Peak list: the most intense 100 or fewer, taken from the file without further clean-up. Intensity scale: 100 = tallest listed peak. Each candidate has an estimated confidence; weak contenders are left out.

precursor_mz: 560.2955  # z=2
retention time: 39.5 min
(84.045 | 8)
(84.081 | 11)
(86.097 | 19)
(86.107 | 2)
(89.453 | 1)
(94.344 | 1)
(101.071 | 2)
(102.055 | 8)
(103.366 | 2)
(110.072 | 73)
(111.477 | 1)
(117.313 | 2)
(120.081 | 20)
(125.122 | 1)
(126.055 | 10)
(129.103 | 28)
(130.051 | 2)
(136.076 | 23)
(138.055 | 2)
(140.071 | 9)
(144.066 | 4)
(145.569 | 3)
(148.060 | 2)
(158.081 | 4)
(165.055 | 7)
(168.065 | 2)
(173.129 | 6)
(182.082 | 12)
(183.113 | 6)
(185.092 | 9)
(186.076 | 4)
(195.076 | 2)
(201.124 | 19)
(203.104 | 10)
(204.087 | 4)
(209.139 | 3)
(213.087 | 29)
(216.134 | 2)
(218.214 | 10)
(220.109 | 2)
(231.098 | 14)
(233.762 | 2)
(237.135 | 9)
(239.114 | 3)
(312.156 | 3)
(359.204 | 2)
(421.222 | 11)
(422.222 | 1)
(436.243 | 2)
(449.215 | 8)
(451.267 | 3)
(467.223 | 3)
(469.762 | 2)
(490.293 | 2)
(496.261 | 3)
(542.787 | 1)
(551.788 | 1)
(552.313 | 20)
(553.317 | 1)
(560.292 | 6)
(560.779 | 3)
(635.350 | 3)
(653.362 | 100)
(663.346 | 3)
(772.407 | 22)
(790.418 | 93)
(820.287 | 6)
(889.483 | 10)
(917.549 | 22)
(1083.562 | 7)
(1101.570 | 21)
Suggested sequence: ETVHTTRLY
Certainty: very strong, 99%
Close rivals: none found
Elemental formula: C49H78N14O16 | Monoisotopic mass: 1118.5720 Da | Precursor error: +3.9 ppm | Source protein: Exocyst complex component 6 (EXOC6, Q8TAG9) | Residues: 577-585 | Residues the ladder does not order: E1-T2, R7-L8
Identified fragments: 182.082 y1, 451.267 y3, 552.313 y4, 653.362 y5, 790.418 y6, 889.483 y7, 231.098 b2, 467.223 b4, 469.762 b8 2+, 635.350 y5-H2O, 772.407 y6-H2O, 436.243 y7-H2O 2+, 213.087 b2-H2O, 312.156 b3-H2O, 449.215 b4-H2O, 102.055 a1, 203.104 a2, 551.788 precursor-NH3 2+, 560.292 precursor 2+, 173.129 internal TV-CO, 183.113 internal TV-H2O, 201.124 internal TV, 209.139 internal VH-CO, 237.135 internal VH, 239.114 internal HT, 359.204 internal TTR, 496.261 internal HTTR, 84.045 immonium E-H2O, 86.097 immonium L/I, 110.072 immonium H, 136.076 immonium Y, 553.317 y4 isotope

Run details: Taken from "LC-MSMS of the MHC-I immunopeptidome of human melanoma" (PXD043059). The sample was taken from Homo sapiens. Conditions of this sample: extract: MHC class I immunoprecipitated peptides. The analysis was done without digesting the sample with a protease. Acquisition was done on orbitrap.